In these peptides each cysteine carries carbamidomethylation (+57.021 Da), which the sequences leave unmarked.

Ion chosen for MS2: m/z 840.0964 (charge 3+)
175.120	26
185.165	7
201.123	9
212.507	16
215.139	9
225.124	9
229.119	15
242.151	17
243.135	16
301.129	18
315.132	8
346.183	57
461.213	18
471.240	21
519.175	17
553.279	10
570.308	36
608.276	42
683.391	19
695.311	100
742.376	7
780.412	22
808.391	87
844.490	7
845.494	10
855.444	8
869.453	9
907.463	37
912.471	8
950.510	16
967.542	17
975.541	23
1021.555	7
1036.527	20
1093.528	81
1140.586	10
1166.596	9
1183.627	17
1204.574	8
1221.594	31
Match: AVWNVLGNLSEIQGEVLSFDGNR as its M+1 isotope - good
PTMs: none
Molecular formula: C111H173N31O36
Monoisotopic mass: 2516.2660 Da
Cleavages seen: 14 of 22
Protein match: BAG family molecular chaperone regulator 5 (BAG5, Q9UL15)
Position in protein: 368-390
Order not fixed by the main ion series: A1-N4, G7-L9, S10-E11, G14-E15, G21-N22
Matched peaks:
175.120	26 (y1)
185.165	7 (none)
201.123	9 (int. LS)
212.507	16 (none)
215.139	9 (int. EI-CO)
225.124	9 (int. EI-H2O)
229.119	15 (int. EV)
242.151	17 (int. IQ)
243.135	16 (int. EI)
301.129	18 (int. WN)
315.132	8 (int. QGE)
346.183	57 (y3)
461.213	18 (y4)
471.240	21 (b4)
519.175	17 (none)
553.279	10 (b5-NH3)
570.308	36 (b5)
608.276	42 (y5)
683.391	19 (b6)
695.311	100 (y6)
742.376	7 (none)
780.412	22 (none)
808.391	87 (y7)
844.490	7 (none)
845.494	10 (none)
855.444	8 (none)
869.453	9 (none)
907.463	37 (y8)
912.471	8 (none)
950.510	16 (b9-NH3)
967.542	17 (b9)
975.541	23 (none)
1021.555	7 (none)
1036.527	20 (none)
1093.528	81 (y10)
1140.586	10 (none)
1166.596	9 (b11-NH3)
1183.627	17 (b11)
1204.574	8 (y11-NH3)
1221.594	31 (y11)

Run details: Sampled organism(s): Homo sapiens. Recorded for this sample: material: lung tissue; clinical group: lung adenocarcinoma tumor; method: nanoLC-MS/MS, Q Exactive Plus, data-dependent, label-free. The peptides come from proteins digested with trypsin. Fragmentation used: HCD.